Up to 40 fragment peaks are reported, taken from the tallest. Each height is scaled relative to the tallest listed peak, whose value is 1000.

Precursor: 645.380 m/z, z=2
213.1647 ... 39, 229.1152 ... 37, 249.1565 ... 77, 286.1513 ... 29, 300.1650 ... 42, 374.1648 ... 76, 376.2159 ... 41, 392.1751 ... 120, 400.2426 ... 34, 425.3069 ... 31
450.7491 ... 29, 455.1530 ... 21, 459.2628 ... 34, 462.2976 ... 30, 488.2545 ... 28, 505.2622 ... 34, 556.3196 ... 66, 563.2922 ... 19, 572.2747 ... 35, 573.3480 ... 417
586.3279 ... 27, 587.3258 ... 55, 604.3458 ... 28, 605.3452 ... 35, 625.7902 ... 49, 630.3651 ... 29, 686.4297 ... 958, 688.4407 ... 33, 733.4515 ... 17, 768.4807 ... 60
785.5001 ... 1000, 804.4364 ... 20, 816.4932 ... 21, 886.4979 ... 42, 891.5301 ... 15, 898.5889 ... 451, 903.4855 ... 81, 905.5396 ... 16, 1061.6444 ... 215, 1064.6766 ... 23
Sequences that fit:
#1 EVYLVLWVIR, 0.99
Elemental formula: C64H100N14O14; Calculated mass: 1288.7543 Da; Share of listed intensity explained: 82%; Taxon: Mus musculus; Neutral mass: 1288.745 Da
Peak annotations:
229.1152: b2
286.1513: internal-WV
374.1648: b3-H2O
392.1751: b3
505.2622: b4
556.3196: y4-NH3
573.3480: y4
586.3279: b5-H2O
604.3458: b5
686.4297: y5
768.4807: y6-NH3
785.5001: y6
898.5889: y7
903.4855: b7
1061.6444: y8

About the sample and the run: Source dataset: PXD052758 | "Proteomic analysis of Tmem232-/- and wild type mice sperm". The sample under study is from Mus musculus. Recorded for this sample: material: sperm from caudal epididymis; time: 8 weeks old; multiplexed genotypes: Tmem232 knockout and wild type. The peptides result from digestion with trypsin. Mass spectrometer: timsTOF Pro. Where isotope peaks gave a fragment's charge, it was converted to its singly charged m/z.